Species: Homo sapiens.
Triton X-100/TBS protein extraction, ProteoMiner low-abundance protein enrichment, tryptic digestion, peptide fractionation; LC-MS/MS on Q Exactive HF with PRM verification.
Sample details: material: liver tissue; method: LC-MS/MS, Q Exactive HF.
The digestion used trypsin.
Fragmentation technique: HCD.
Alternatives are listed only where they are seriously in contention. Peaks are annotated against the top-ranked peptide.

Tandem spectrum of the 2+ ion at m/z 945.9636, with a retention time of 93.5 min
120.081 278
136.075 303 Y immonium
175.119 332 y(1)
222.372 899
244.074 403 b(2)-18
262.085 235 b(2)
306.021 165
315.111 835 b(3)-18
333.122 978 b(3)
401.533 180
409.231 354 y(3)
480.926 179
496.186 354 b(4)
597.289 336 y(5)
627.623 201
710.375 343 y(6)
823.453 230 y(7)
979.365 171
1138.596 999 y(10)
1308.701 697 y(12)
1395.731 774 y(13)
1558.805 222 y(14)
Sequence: [+43.0058]-MSAYSGITDVIIGMPHR [high, 99%]
Calculated mass: 1889.9128 Da; Mass error: -0.1 ppm; Bonds covered: 10 of 16; From protein: 2-oxoadipate dehydrogenase complex component E1 (DHTKD1, Q96HY7); Protein positions: 208-224